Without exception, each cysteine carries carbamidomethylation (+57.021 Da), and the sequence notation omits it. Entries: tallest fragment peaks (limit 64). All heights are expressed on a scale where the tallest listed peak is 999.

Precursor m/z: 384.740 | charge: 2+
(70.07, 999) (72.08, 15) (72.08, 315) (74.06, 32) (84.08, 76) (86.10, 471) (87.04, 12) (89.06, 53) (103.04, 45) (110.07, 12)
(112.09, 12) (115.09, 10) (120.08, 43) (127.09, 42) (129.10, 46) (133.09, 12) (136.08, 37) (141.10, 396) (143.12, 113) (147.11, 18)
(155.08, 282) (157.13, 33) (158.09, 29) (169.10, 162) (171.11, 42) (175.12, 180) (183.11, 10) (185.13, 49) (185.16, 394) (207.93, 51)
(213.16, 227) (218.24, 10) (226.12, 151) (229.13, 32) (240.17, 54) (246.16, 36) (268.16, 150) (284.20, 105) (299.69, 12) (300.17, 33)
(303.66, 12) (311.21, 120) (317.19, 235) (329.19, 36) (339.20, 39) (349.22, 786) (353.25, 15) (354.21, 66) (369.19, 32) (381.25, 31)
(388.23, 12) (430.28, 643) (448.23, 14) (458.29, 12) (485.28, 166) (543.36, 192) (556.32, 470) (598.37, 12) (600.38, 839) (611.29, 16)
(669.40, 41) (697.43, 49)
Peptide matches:
#1 APGIIAAR (0.99)
Mods: none | Molecular formula: C34H61N11O9 | Monoisotopic mass: 767.4654 Da
Peak identities: 70.07 [immonium P], 86.10 [immonium L/I], 112.09 [immonium R-17], 127.09 [internal PG-28], 141.10 [a2], 143.12 [internal GI-28], 155.08 [internal PG], 157.13 [internal IA-28], 158.09 [y1-17], 169.10 [b2], 171.11 [internal GI], 175.12 [y1], 185.13 [internal IA], 226.12 [b3], 229.13 [y2-17], 246.16 [y2], 268.16 [internal PGI], 300.17 [y3-17], 311.21 [a4], 317.19 [y3], 339.20 [b4], 349.22 [y7^2], 381.25 [internal PGII], 430.28 [y4], 543.36 [y5], 600.38 [y6], 697.43 [y7]
Another precursor seems to contribute: VLAVGPGR, charge 2, m/z 384.74; its peaks: 213.16 [b2], 284.20 [b3], 329.19 [y3], 485.28 [y5], 556.32 [y6], 669.40 [y7]

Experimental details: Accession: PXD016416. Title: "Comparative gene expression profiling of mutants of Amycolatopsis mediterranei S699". The biological material was derived from Amycolatopsis mediterranei S699. Recorded for this sample: material: cells. The protease used was trypsin. Instrument: Q Exactive.